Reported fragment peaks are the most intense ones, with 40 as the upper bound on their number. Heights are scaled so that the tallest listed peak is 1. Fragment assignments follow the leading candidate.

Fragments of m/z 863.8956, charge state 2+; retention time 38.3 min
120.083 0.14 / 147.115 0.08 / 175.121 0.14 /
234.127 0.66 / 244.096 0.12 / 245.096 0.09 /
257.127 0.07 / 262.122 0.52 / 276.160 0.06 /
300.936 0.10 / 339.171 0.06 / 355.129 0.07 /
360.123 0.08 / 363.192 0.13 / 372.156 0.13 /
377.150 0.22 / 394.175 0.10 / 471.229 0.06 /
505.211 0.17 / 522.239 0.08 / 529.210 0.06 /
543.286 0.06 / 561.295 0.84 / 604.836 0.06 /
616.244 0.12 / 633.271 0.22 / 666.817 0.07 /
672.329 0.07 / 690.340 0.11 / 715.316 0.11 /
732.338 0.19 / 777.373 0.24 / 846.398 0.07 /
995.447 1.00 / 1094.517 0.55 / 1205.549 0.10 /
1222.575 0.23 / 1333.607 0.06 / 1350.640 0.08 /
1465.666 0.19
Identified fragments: [(995.447, "y9"), (561.295, "y5"), (234.127, "a2"), (1094.517, "y10"), (262.122, "b2"), (777.373, "y7"), (1222.575, "y11"), (633.271, "b5"), (377.150, "b3"), (732.338, "b6"), (1465.666, "y13"), (505.211, "b4"), (120.083, "F immonium"), (372.156, "int DQQ"), (363.192, "y3"), (244.096, "int DQ"), (616.244, "b5-NH3"), (690.340, "y6"), (715.316, "b6-NH3"), (1205.549, "y11-NH3"), (245.096, "b2-NH3"), (1350.640, "y12"), (147.115, "y1"), (360.123, "b3-NH3"), (666.817, "y12-H2O²⁺"), (846.398, "y8-H2O"), (672.329, "y6-H2O"), (257.127, "int QQ"), (471.229, "int DQQV"), (543.286, "y5-H2O"), (1333.607, "y12-NH3"), (276.160, "y2")]
Likeliest peptide: NFDQQVMSSEPTSEK (0.99)
Mods: none; Mass error: +14.5 ppm; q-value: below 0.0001; Neutral mass: 1725.777 Da; Residues the ladder does not order: N1-F2, M7-S8, P11-T12

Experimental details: The proteins had been digested by trypsin. Instrument and fragmentation method: Q Exactive HF-X, HCD.